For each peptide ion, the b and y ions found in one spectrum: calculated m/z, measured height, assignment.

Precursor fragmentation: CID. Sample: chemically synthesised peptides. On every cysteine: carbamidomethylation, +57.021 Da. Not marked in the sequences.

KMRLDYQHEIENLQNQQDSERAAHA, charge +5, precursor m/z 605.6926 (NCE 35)
    185.098 : 1% y4++
    208.626 : 1% b3++
    215.456 : 1% b5+++
    218.782 : 1% y6+++
    227.114 : 3% y2
    247.793 : 1% y7+++
    260.143 : 1% b2
    263.148 : 1% y5++
    265.168 : 1% b4++
    269.811 : 1% b6+++
    286.135 : 1% y8+++
    298.151 : 1% y3
    312.497 : 1% b7+++
    322.681 : 3% b5++
    327.670 : 1% y6++
    328.821 : 1% y9+++
    358.183 : 1% b8+++
    369.188 : 1% y4
    371.186 : 5% y7++
    371.508 : 5% y10+++
    401.198 : 5% b9+++
    404.213 : 1% b6++
    409.522 : 7% y11+++
    428.699 : 6% y8++
    452.208 : 9% y12+++
    468.242 : 1% b7++
    481.906 : 12% b11+++
    492.728 : 12% y9++
    525.289 : 2% y5
    527.917 : 3% y14+++
    529.328 : 1% b4
    536.771 : 4% b8++
    556.758 : 12% y10++
    557.615 : 35% b13+++
    608.626 : 1% y16+++
    613.779 : 60% y11++
    644.355 : 4% b5
    654.332 : 1% y6
    657.835 : 4% b10++
    677.808 : 49% y12++
    681.002 : 12% b16+++
    697.326 : 1% y18+++
    722.356 : 12% b11++
    723.688 : 6% b17+++
    734.350 : 4% y13++
    741.364 : 3% y7
    762.031 : 3% b18+++
    779.378 : 100% b12++
    791.372 : 8% y14++
    794.367 : 1% y20+++
    807.418 : 1% b6
    832.709 : 1% y21+++
    835.920 : 43% b13++
    855.893 : 8% y15++
    856.391 : 8% y8
    870.404 : 1% y22+++
    899.949 : 14% b14++
    909.768 : 1% b22+++
    912.435 : 2% y16++
    922.438 : 1% y23+++
    933.447 : 1% b23+++
    935.477 : 1% b7
    956.970 : 2% b15++
    966.118 : 1% y24+++
    976.956 : 1% y17++
    979.134 : 1% b24+++
    984.449 : 2% y9
    1045.486 : 1% y18++
    1072.536 : 1% b8
    1112.508 : 1% y10
    1142.542 : 1% b18++
    1201.578 : 1% b9
    1226.551 : 1% y11
    1443.705 : 1% b11

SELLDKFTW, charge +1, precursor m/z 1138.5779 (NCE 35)
    330.166 : 4% b3
    443.250 : 8% b4
    453.213 : 1% y3
    558.277 : 18% b5
    581.308 : 15% y4
    686.372 : 15% b6
    696.335 : 12% y5
    809.419 : 7% y6
    833.440 : 100% b7
    922.503 : 13% y7
    934.488 : 77% b8
    1051.546 : 1% y8

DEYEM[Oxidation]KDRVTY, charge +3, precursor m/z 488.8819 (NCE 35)
    182.081 : 10% y1
    245.077 : 16% b2
    283.129 : 3% y2
    327.166 : 1% y5++
    382.197 : 1% y3
    391.214 : 1% y6++
    406.660 : 2% b6++
    408.140 : 3% b3
    464.731 : 5% y7++
    529.253 : 9% y8++
    537.183 : 1% b4
    538.298 : 1% y4
    542.224 : 1% b8++
    591.758 : 5% b9++
    610.784 : 100% y9++
    642.282 : 23% b10++
    653.325 : 1% y5
    675.306 : 2% y10++
    684.218 : 1% b5
    781.420 : 1% y6
    812.313 : 1% b6
    927.340 : 1% b7

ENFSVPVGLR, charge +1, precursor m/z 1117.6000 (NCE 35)
    345.224 : 3% y3
    391.161 : 1% b3
    444.293 : 1% y4
    478.193 : 1% b4
    541.346 : 28% y5
    577.262 : 1% b5
    640.414 : 14% y6
    674.314 : 1% b6
    727.446 : 8% y7
    773.383 : 2% b7
    830.404 : 1% b8
    874.515 : 14% y8
    943.488 : 2% b9
    988.557 : 100% y9

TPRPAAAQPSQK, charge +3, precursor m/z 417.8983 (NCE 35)
    138.089 : 1% y2++
    147.113 : 1% y1
    181.605 : 1% y3++
    199.108 : 1% b2
    226.634 : 1% b4++
    230.132 : 17% y4++
    262.153 : 2% b5++
    275.171 : 1% y2
    294.161 : 3% y5++
    297.672 : 7% b6++
    329.680 : 5% y6++
    333.190 : 30% b7++
    355.209 : 1% b3
    362.203 : 2% y3
    365.198 : 1% y7++
    397.219 : 85% b8++
    445.746 : 1% b9++
    449.243 : 1% y9++
    452.262 : 1% b4
    459.256 : 100% y4
    489.262 : 1% b10++
    523.299 : 4% b5
    527.294 : 1% y10++
    553.291 : 2% b11++
    575.820 : 4% y11++
    587.315 : 9% y5
    594.336 : 17% b6
    658.352 : 2% y6
    665.373 : 11% b7
    729.389 : 1% y7
    793.432 : 6% b8

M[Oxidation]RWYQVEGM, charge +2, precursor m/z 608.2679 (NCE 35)
    207.080 : 22% y2
    304.144 : 3% b2
    327.147 : 1% b4++
    336.122 : 20% y3
    391.176 : 5% b5++
    435.191 : 22% y4
    440.710 : 22% b6++
    490.223 : 10% b3
    505.232 : 76% b7++
    533.742 : 100% b8++
    563.249 : 20% y5
    653.286 : 20% b4
    726.313 : 7% y6
    781.345 : 50% b5
    880.413 : 78% b6
    912.392 : 7% y7
    1009.456 : 70% b7
    1066.477 : 22% b8
    1068.493 : 2% y8

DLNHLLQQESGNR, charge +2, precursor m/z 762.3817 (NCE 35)
    229.118 : 1% b2
    289.162 : 1% y2
    343.161 : 1% b3
    345.662 : 1% y6++
    346.183 : 5% y3
    353.698 : 1% b6++
    417.727 : 1% b7++
    433.215 : 19% y4
    466.233 : 1% y8++
    480.220 : 19% b4
    522.775 : 1% y9++
    546.278 : 1% b9++
    562.258 : 16% y5
    591.305 : 41% y10++
    593.304 : 48% b5
    648.326 : 27% y11++
    675.326 : 3% b12++
    690.317 : 27% y6
    704.868 : 22% y12++
    706.388 : 34% b6
    818.375 : 50% y7
    834.447 : 16% b7
    931.459 : 100% y8
    962.505 : 10% b8
    1044.543 : 50% y9
    1091.548 : 17% b9
    1178.580 : 4% b10
    1181.602 : 10% y10
    1235.601 : 1% b11
    1295.645 : 2% y11
    1349.644 : 4% b12

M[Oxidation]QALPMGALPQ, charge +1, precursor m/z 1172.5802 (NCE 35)
    347.138 : 1% b3
    357.213 : 1% y3
    428.250 : 1% y4
    460.222 : 1% b4
    485.272 : 1% y5
    557.275 : 1% b5
    616.312 : 1% y6
    688.316 : 2% b6
    713.365 : 25% y7
    745.337 : 4% b7
    816.374 : 12% b8
    826.449 : 4% y8
    897.486 : 1% y9
    929.458 : 100% b9
    1025.545 : 1% y10
    1026.511 : 4% b10

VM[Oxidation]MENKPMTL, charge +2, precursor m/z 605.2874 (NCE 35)
    233.150 : 10% y2
    247.111 : 16% b2
    295.173 : 1% y5++
    352.194 : 1% y6++
    364.190 : 1% y3
    375.170 : 3% b6++
    378.152 : 7% b3
    423.696 : 2% b7++
    461.243 : 17% y4
    482.236 : 4% y8++
    489.216 : 6% b8++
    507.194 : 13% b4
    539.740 : 100% b9++
    555.753 : 10% y9++
    589.338 : 7% y5
    621.237 : 11% b5
    703.381 : 15% y6
    749.332 : 11% b6
    832.423 : 16% y7
    846.385 : 1% b7
    963.464 : 56% y8
    977.425 : 20% b8
    1078.473 : 4% b9
    1110.499 : 1% y9

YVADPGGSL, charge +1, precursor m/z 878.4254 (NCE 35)
    263.139 : 1% b2
    276.155 : 1% y3
    333.177 : 1% y4
    334.176 : 1% b3
    430.230 : 100% y5
    449.203 : 2% b4
    545.257 : 21% y6
    546.256 : 2% b5
    603.277 : 5% b6
    616.294 : 11% y7
    660.299 : 16% b7
    715.362 : 1% y8
    747.331 : 44% b8

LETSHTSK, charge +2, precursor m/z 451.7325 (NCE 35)
    147.113 : 5% y1
    234.145 : 3% y2
    243.134 : 29% b2
    280.145 : 1% y5++
    330.669 : 9% y6++
    335.164 : 9% b6++
    335.193 : 9% y3
    344.182 : 8% b3
    378.680 : 2% b7++
    395.190 : 13% y7++
    431.214 : 1% b4
    472.251 : 5% y4
    559.283 : 9% y5
    568.273 : 4% b5
    660.331 : 100% y6
    669.320 : 4% b6
    756.352 : 16% b7
    789.374 : 10% y7